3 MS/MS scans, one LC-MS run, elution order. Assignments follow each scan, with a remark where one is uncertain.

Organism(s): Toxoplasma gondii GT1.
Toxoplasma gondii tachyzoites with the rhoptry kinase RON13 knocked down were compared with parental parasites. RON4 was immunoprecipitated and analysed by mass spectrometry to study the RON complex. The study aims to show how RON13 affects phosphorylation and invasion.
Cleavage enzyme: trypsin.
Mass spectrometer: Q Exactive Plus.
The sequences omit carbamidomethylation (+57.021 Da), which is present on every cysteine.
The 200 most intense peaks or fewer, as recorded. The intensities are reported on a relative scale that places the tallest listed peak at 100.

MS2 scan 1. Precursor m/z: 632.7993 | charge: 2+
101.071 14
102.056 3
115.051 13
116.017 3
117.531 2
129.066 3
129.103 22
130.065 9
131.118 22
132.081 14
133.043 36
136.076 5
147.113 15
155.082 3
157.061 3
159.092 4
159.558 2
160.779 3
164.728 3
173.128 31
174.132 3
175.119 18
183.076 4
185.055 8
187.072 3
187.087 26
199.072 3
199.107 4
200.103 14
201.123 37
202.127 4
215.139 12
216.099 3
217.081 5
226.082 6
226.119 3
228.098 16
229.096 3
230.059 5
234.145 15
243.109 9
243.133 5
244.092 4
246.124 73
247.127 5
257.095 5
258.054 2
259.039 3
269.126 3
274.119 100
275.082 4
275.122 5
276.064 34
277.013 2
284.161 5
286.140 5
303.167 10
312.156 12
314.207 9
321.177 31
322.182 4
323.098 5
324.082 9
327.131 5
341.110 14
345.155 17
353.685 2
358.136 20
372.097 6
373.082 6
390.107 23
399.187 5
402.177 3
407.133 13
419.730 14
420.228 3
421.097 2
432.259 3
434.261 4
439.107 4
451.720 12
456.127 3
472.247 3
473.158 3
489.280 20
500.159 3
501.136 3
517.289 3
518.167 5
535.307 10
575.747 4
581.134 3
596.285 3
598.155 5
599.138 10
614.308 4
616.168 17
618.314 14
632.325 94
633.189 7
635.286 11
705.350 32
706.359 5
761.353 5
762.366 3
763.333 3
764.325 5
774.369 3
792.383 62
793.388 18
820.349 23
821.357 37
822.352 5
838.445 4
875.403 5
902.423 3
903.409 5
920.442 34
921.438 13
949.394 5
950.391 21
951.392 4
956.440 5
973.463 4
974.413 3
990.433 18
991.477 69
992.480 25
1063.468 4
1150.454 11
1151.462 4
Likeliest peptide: SWAQSSEGSAVR
Reliability: firm, 99%
PTMs: none | Formula: C52H81N17O20 | Species: Toxoplasma gondii | Measured neutral mass: 1263.584 Da
Interpreted peaks: y(1) +R 175.119; y(4) +SAV 432.259; y(5) +G 489.280; y(6) +E 618.314; y(7) +S 705.350; y(8) +S 792.383; y(9) +Q 920.442; y(10) +A 991.477; b(2) +SW 274.119; b(3) +A 345.155; y(5)-NH3 472.247; y(8)-H2O 774.369; y(9)-H2O 902.423; y(9)-NH3 903.409; y(9)-H2O²⁺ 451.720; y(10)-H2O 973.463; a(2) 246.124; int(GSA) 216.099; imm Q 101.071; imm E 102.056; imm W 159.092; a(2) 13C 247.127; b(2) 13C 275.122; y(7) 13C 706.359; y(8) 13C 793.388; y(9) 13C 921.438; y(10) 13C 992.480

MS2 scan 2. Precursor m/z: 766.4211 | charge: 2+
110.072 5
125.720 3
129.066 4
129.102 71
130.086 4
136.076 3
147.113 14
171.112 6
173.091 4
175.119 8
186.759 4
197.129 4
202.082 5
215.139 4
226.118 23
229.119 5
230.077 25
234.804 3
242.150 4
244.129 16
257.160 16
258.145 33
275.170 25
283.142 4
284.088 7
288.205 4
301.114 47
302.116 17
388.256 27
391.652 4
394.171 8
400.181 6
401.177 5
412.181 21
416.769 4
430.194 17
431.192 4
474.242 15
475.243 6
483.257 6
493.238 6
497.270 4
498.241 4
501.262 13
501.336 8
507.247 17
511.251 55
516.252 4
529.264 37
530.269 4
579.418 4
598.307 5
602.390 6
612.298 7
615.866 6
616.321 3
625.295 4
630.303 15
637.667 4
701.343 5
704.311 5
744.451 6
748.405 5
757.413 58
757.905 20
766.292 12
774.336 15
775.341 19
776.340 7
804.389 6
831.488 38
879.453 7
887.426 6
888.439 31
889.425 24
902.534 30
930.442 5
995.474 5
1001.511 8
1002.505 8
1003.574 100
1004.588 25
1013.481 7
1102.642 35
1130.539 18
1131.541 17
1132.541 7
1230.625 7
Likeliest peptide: EGDKVTASAATLLQK
Reliability: firm, 99%
PTMs: none | Formula: C65H114N18O24 | Species: Toxoplasma gondii | Measured neutral mass: 1530.828 Da
Interpreted peaks: y(1) +K 147.113; y(2) +Q 275.170; y(3) +L 388.256; y(4) +L 501.336; y(5) +T 602.390; y(7) +AA 744.451; y(8) +S 831.488; y(9) +A 902.534; y(10) +T 1003.574; y(11) +V 1102.642; y(12)²⁺ +K 615.866; b(4) 430.194; b(5) +V 529.264; b(6) +T 630.303; b(7) +A 701.343; b(10) +SAA 930.442; b(11)²⁺ +T 516.252; y(1)-H2O 129.102; y(1)-NH3 130.086; y(2)-H2O 257.160; y(2)-NH3 258.145; b(3)-H2O 284.088; b(4)-H2O 412.181; b(5)-H2O 511.251; b(6)-H2O 612.298; b(11)-H2O 1013.481; b(11)-H2O²⁺ 507.247; a(5) 501.262; precursor-H2O²⁺ 757.413; precursor-NH3²⁺ 757.905; int(TA) 173.091; int(TL-H2O) 197.129; int(TL) 215.139; int(LQ) 242.150; int(DK) 244.129; b(5) 13C 530.269
Another precursor seems to contribute: NDAVEIIANDQGNR, 2+, precursor 764.87. Ions: y(1) 175.119; b(2) 230.077; b(3) 301.114; b(4) 400.181; y(4) 474.242; y(8) 887.426

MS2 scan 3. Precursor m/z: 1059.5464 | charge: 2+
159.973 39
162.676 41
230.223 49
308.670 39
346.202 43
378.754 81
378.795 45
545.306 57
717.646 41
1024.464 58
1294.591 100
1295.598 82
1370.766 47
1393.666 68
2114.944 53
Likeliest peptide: GLEQLALVNGVNYSDLEQR
Reliability: tentative, 60%
Measured neutral mass: 2117.078 Da
Interpreted peaks: y(4) 545.306; y(8) 1024.464; y(11) +NGV 1294.591; y(12) +V 1393.666; y(11) 13C 1295.598